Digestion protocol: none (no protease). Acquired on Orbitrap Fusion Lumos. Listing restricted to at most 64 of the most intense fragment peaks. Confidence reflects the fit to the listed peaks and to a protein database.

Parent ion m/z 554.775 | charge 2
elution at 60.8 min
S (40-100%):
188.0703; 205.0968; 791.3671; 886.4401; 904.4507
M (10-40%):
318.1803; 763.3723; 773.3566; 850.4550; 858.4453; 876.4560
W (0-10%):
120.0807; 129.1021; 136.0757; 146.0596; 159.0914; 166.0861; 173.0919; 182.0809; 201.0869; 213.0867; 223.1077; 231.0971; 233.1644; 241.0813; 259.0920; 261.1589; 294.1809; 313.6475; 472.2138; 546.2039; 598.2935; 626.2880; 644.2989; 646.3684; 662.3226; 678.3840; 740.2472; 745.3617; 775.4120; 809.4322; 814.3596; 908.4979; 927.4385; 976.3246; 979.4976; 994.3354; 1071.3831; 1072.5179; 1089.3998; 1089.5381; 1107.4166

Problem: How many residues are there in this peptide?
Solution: Residue count: 9.

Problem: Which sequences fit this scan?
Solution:
* EEGRTAFLW [99%]

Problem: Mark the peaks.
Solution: [(205.0968, "y1+"), (318.1803, "y2+"), (850.4550, "y7+"), (979.4976, "y8+"), (259.0920, "b2+"), (472.2138, "b4+"), (644.2989, "b6+"), (791.3671, "b7+"), (904.4507, "b8+"), (241.0813, "b2-H2O+"), (626.2880, "b6-H2O+"), (313.6475, "b6-H2O++"), (773.3566, "b7-H2O+"), (886.4401, "b8-H2O+"), (231.0971, "a2+"), (763.3723, "a7+"), (876.4560, "a8+"), (173.0919, "internal TA"), (233.1644, "internal FL-CO"), (261.1589, "internal FL"), (120.0807, "immonium F"), (159.0914, "immonium W")]

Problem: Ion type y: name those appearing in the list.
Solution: y1, y2, y7 and y8.

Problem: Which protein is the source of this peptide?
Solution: Tripartite motif-containing protein 43 (TRIM43, Q96BQ3), residues 160 to 168.

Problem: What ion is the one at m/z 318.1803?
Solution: The ion observed at m/z 318.1803 is y2+. It represents the last 2 residues (LW), charge 1+.

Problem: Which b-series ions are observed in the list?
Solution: b2, b4, b6, b7 and b8.